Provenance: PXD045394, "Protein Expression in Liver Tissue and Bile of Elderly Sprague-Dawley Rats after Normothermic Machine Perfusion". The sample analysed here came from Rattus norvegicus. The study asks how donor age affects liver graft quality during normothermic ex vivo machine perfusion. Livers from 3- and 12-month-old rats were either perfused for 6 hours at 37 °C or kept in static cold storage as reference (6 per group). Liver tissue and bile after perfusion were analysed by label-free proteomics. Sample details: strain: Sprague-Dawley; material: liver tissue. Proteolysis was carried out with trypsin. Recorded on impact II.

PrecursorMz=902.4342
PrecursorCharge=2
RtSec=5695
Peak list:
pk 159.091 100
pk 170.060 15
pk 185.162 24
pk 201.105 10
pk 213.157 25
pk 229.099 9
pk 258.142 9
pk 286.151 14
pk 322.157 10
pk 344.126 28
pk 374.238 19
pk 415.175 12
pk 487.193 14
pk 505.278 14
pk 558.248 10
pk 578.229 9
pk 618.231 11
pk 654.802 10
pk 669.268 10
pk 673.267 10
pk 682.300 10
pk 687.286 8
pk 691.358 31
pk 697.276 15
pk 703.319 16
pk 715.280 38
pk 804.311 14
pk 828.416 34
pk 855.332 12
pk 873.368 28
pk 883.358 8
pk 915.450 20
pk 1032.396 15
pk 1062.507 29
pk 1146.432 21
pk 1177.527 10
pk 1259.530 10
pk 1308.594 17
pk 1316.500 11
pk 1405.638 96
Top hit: LVWPMDFSHWMNIK
Estimated confidence: 99%
PTMs: none
Formula: C86H122N20O19S2
Bond coverage: 10 of 13
Neutral mass: 1802.854 Da
Specificity: one end was not made by the enzyme
Residues whose order the peaks leave open: L1-V2, N12-K14
Peaks accounted for: immonium W = 159.091; a2 = 185.162; int PM-CO = 201.105; b2 = 213.157; int PM = 229.099; int PMD = 344.126; y3 = 374.238; int WPM = 415.175; int DFSH = 487.193; y4 = 505.278; int FSHW = 558.248; int PMDFS = 578.229; y10++ = 654.802; y5 = 691.358; y11++ = 703.319; int PMDFSH = 715.280; y6 = 828.416; y7 = 915.450; y8 = 1062.507; y9 = 1177.527; y10 = 1308.594; y11 = 1405.638